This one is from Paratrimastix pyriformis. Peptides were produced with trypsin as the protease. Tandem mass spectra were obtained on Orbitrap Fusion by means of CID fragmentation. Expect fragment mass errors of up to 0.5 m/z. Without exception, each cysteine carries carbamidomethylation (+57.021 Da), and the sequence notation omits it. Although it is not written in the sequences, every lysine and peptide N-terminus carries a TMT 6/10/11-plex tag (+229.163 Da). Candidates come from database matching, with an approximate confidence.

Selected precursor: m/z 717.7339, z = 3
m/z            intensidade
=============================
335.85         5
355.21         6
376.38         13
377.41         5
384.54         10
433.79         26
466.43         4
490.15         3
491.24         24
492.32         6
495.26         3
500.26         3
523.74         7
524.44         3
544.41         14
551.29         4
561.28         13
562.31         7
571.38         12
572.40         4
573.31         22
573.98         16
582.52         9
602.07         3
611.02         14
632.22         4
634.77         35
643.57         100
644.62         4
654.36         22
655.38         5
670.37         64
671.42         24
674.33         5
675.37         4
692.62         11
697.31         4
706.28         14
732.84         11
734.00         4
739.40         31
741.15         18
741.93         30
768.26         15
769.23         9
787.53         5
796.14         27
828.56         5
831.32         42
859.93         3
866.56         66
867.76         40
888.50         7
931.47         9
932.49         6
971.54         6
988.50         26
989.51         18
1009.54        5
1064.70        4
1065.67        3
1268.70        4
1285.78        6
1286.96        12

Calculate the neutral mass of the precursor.
It comes to 2150.180 Da, via (m/z − 1.00728) × 3.

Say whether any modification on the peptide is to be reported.
No, there is none to report.

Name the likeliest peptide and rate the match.
GVNAVPVPTVGYNYDK - very strong

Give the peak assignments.
  376.38 y(1)
  377.41 y(1) iso1
  433.79 b(7)(2+)
  466.43 y(5)(2+)
  491.24 y(2)
  492.32 y(2) iso1
  500.26 b(3)
  544.41 y(7)(2+)
  571.38 b(4)
  572.40 b(4) iso1
  573.31 b(10)-H2O(2+)
  582.52 b(10)(2+)
  611.02 b(11)(2+)
  643.57 y(9)(2+)
  654.36 y(3)
  655.38 y(3) iso1
  670.37 b(5)
  671.42 b(5) iso1
  692.62 b(12)(2+)
  732.84 y(11)-NH3(2+) or y(11)-H2O(2+)
  768.26 y(4)
  769.23 y(4) iso1
  831.32 b(14)(2+)
  866.56 b(7)
  888.50 b(15)(2+)
  931.47 y(5)
  932.49 y(5) iso1
  971.54 y(6)-NH3
  988.50 y(6)
  989.51 y(6) iso1
  1064.70 b(9)
  1065.67 b(9) iso1
  1285.78 y(9)

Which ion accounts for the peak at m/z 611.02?
The peak at m/z 611.02 is the ion b(11)(2+), which here means the first 11 residues (GVNAVPVPTVG), charge 2+.

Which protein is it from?
ADP-ribosylation factor 1 (PAPYR_5958, A0ABQ8UJ82), residues 39 to 54.

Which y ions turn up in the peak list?
y1, y2, y3, y4, y5, y6, y7 and y9.

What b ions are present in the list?
b3, b4, b5, b7, b9, b10, b11, b12, b14 and b15.